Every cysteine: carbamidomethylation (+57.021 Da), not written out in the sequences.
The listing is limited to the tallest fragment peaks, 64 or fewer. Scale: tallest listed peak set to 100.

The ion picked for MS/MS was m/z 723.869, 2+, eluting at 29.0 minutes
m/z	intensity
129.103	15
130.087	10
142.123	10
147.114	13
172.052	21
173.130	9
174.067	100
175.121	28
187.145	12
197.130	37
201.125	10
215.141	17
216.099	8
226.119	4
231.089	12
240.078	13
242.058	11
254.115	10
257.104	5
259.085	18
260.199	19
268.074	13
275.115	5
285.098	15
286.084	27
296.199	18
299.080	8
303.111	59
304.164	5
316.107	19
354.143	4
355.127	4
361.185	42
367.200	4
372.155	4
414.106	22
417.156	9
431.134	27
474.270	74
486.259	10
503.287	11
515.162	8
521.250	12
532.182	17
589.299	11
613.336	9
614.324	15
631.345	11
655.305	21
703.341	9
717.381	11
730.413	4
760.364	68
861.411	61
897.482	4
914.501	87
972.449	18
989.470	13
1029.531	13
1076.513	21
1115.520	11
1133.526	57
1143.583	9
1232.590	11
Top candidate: LTVGSQTGNDIGER, secure, 99%
Mods: none | Formula: C58H99N19O24 | Theoretical neutral mass: 1445.7110 Da | Explained intensity: 43% | Protein: ICOS ligand (ICOSLG, O75144) | Residues: 226-239 | Species: Homo sapiens | Neutral mass: 1445.723 Da | Order not fixed by the main ion series: L1-T2
Labelled peaks: 175.121 (y1 +R) | 304.164 (y2 +E) | 361.185 (y3 +G) | 474.270 (y4 +I) | 589.299 (y5 +D) | 703.341 (y6 +N) | 760.364 (y7 +G) | 861.411 (y8 +T) | 989.470 (y9 +Q) | 1076.513 (y10 +S) | 1133.526 (y11 +G) | 1232.590 (y12 +V) | 215.141 (b2 +LT) | 1143.583 (b12) | 972.449 (y9-NH3) | 1115.520 (y11-H2O) | 197.130 (b2-H2O) | 296.199 (b3-H2O) | 187.145 (a2) | 173.130 (internal TV-CO) | 201.125 (internal TV) | 216.099 (internal SQ)

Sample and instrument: Taxon: Homo sapiens. Fragmentation was carried out by HCD.